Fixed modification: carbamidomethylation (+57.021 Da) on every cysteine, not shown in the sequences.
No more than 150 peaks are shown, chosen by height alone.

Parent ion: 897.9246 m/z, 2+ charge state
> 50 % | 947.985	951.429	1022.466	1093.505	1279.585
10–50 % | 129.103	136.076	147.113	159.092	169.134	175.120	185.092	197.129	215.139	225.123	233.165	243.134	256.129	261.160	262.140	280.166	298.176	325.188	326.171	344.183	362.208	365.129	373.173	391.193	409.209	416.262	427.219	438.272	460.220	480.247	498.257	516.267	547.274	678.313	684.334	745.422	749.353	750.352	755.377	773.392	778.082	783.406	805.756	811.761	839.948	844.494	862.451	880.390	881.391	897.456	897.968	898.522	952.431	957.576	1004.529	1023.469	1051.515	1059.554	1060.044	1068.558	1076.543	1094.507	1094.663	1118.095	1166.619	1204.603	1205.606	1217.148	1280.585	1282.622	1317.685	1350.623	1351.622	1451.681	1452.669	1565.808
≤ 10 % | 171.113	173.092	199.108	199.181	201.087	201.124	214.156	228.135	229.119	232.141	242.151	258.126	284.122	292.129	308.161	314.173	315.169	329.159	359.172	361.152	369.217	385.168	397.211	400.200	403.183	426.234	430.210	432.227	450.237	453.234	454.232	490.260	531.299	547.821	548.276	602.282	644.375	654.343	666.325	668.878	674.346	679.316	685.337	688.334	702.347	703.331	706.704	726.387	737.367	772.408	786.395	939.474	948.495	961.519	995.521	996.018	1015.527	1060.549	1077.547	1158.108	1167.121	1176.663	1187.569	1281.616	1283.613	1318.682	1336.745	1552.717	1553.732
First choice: ELTTAWAAAMAMGVEDK
Certainty: very strong
PTMs: none
Calculated mass: 1793.8328 Da
Error: +1.0 ppm
Share of listed intensity explained: 43%
Bonds covered: 13 of 16
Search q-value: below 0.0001
Source protein: Thiol:disulfide interchange protein (dsbA, A0A6L9JK43)
Organism: Photorhabdus laumondii
Observed mass: 1793.835 Da
Order not shown by the fragments: E1-L2, G13-E15
Fragment annotation:
  129.103 y1-H2O
  147.113 y1
  159.092 Imm-W
  173.092 int. TA
  201.124 int. VE-CO
  215.139 a2
  225.123 b2-H2O
  229.119 int. VE
  243.134 b2
  258.126 int. AW
  262.140 y2
  326.171 b3-H2O
  329.159 int. AWA
  344.183 b3
  359.172 int. TAW
  373.173 y3-H2O
  400.200 int. AWAA
  427.219 b4-H2O
  430.210 int. TAWA
  460.220 int. TTAW
  498.257 b5-H2O
  516.267 b5
  547.274 y5
  548.276 y5 iso1
  674.346 a6
  678.313 y6
  679.316 y6 iso1
  684.334 b6-H2O
  685.337 b6-H2O iso1
  702.347 b6
  749.353 y7
  750.352 y7 iso1
  755.377 b7-H2O
  773.392 b7
  880.390 y8
  881.391 y8 iso1
  951.429 y9
  952.431 y9 iso1
  1022.466 y10
  1023.469 y10 iso1
  1093.505 y11
  1094.507 y11 iso1
  1279.585 y12
  1280.585 y12 iso1
  1350.623 y13
  1351.622 y13 iso1
  1451.681 y14
  1452.669 y14 iso1
  1552.717 y15
  1553.732 y15 iso1
Likely also present: FLTPVQLTDINDNQHIVTLDALGR (3+, m/z 898.48): y1 175.120, y2 232.141, b2 261.160, b3 362.208, y4 416.262, y6 644.375, y7 745.422, y8 844.494, y9 957.576, y12 1336.745, y14 1565.808

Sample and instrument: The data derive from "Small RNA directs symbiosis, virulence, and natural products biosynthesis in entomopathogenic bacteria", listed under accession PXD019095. Sample: Photorhabdus laumondii. Cell pellets lysed in deoxycholate buffer, reduced with TCEP, alkylated with chloroacetamide, trypsin digested, desalted on C18 spin columns; nanoLC C18 30 min gradient on Q Exactive Plus, label-free quantification. For digestion, trypsin was used.